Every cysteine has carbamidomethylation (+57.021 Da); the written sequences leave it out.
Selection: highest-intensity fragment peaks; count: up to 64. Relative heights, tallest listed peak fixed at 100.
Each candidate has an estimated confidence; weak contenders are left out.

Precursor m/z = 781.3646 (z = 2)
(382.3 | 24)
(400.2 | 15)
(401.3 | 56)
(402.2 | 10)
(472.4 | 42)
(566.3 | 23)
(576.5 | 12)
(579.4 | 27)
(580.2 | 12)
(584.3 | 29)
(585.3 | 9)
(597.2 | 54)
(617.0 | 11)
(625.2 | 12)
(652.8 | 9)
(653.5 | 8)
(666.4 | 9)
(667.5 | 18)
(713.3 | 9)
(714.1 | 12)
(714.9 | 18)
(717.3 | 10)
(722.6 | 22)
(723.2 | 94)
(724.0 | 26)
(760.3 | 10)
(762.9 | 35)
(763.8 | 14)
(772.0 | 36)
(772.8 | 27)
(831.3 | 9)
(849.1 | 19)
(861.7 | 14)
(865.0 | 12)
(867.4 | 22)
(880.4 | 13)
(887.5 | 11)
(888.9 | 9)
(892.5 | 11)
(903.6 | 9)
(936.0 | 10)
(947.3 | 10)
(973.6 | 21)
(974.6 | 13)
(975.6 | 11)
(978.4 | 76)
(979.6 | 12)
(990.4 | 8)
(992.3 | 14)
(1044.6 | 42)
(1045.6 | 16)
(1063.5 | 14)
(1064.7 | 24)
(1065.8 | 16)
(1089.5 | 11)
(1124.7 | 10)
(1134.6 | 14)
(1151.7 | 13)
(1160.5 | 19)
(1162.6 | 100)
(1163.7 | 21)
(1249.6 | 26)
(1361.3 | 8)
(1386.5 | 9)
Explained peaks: 978.4 = y10, 1162.6 = y12 +PS, 1249.6 = y13 +S, 717.3 = y15^2 +AL, 400.2 = b5, 584.3 = b7 +PS, 867.4 = b10 +PGE, 1134.6 = b13 +PGL, 597.2 = y7-H3PO4, 880.4 = y10-H3PO4, 382.3 = b5-H2O, 566.3 = b7-H2O, 772.0 = precursor-H2O^2, 585.3 = b7 isotope, 1163.7 = y12 isotope
Sequence: GAALSPSPGEPGLGS[Phospho]GK
Confidence: probable, 90%
Modified residues: phosphorylation on S15
Theoretical neutral mass: 1560.7185 Da
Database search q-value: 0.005

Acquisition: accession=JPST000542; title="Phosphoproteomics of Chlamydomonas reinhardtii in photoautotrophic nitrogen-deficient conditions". The sample: organism: Chlamydomonas reinhardtii; material: cells; genotype: wild type; medium: photoautotrophic, nitrogen-deficient, air with 5% CO2. Cleavage enzyme: trypsin. Run on LTQ Orbitrap. The fragment scans are low resolution (about ±0.5 m/z).